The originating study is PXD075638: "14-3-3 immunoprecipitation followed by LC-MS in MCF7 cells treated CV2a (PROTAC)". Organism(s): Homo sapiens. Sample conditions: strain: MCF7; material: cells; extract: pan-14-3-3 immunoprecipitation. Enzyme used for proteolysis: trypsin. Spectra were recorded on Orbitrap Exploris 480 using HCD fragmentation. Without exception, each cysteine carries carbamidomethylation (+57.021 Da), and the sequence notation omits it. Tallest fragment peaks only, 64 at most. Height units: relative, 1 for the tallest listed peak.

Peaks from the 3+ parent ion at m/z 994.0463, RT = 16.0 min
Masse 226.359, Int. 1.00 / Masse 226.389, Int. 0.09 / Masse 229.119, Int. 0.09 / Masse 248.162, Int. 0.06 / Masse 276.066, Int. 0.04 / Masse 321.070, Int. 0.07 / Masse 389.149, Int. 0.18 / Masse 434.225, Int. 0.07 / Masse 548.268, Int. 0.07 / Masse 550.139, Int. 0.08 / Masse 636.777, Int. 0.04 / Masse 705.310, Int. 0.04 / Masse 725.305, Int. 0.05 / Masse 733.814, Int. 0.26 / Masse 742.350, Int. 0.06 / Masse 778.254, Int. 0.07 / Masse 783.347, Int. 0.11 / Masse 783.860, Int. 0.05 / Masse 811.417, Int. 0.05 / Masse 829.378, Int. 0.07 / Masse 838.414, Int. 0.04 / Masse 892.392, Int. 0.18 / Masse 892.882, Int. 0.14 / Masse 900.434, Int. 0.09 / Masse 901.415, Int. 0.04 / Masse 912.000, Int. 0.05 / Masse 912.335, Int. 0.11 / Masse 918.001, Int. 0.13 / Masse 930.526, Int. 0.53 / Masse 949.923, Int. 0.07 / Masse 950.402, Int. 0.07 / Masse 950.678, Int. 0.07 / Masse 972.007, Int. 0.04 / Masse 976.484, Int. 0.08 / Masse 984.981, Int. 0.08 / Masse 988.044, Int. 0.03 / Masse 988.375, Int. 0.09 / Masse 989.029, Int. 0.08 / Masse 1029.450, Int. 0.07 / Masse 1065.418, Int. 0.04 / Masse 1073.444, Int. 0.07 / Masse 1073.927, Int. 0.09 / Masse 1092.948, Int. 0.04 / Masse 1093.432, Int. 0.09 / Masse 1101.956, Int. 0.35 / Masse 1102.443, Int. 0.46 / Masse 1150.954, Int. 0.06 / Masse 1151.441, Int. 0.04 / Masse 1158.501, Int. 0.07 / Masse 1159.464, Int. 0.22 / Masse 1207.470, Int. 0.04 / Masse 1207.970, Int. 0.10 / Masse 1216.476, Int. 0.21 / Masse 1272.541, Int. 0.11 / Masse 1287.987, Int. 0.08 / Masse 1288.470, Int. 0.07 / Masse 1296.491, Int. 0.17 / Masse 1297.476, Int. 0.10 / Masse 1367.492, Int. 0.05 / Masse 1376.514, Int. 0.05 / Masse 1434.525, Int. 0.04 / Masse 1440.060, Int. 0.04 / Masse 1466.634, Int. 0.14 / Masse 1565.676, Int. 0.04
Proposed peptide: LDCCNDGCSDSMVGHNEEASGHNGETK [99%]
Calculated monoisotopic mass: 2979.1124 Da
Error: +1.6 ppm
Protein: Hamartin (TSC1, Q92574)
Location: 993-1019
Species: Homo sapiens
Residues the ladder does not order: L1-D2, C8-D10, S11-M12, G21-H22, G24-E25, T26-K27
Peak labels:
mz,ion
229.119,b2
248.162,y2
276.066,internal DC
321.070,internal CC
389.149,b3
434.225,y4
548.268,y5
550.139,internal DCCN
636.777,y12++
705.310,y13++
725.305,y14-NH3++
733.814,y14++
742.350,y7
778.254,b6
783.347,y15++
829.378,y8
892.392,y17++
900.434,y9
988.044,p-H2O+++
988.375,p-NH3+++
1029.450,y10
1073.444,y20++
1092.948,y21-H2O++
1093.432,y21-NH3++
1101.956,y21++
1150.954,y22-NH3++
1158.501,y11
1159.464,y22++
1207.470,y23-H2O++
1207.970,y23-NH3++
1216.476,y23++
1272.541,y12
1287.987,y24-NH3++
1296.491,y24++
1367.492,y25-H2O++
1376.514,y25++
1466.634,y14
1565.676,y15